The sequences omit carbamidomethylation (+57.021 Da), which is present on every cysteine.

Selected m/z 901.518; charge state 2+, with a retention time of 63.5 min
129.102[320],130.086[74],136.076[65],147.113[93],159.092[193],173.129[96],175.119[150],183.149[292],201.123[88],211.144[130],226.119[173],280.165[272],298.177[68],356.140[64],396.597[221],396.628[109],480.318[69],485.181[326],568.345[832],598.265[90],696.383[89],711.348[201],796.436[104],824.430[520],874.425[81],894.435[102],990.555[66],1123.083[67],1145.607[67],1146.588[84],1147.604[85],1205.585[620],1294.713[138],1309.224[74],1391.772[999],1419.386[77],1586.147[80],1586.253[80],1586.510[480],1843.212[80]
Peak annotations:
m/z 129.102: y1-H2O
m/z 130.086: y1-NH3
m/z 147.113: y1
m/z 173.129: a2
m/z 201.123: b2
m/z 280.165: b3-H2O
m/z 298.177: b3
m/z 568.345: y5
m/z 696.383: y13^2
m/z 1294.713: y12
m/z 1391.772: y13
Suggested sequence: LSPLPPGSLMQLPPQVK
Assignment confidence: 90%
Next best: none in contention
Mods: none
Protein match: Staphylococcal nuclease domain-containing protein (A0A5K4F452)
Position in protein: 874-890
Species: Schistosoma mansoni
Neutral mass: 1801.021 Da
Order not shown by the fragments: L1-S2, P6-L12, P13-V16
Likely interfering peptide: MSHELPVDFLGDEWK, 2+, precursor 901.92. Ions: b3 356.140, b4 485.181, b5 598.265, y7 894.435, y10 1205.585

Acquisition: The sample is from Schistosoma mansoni. The peptides result from digestion with trypsin.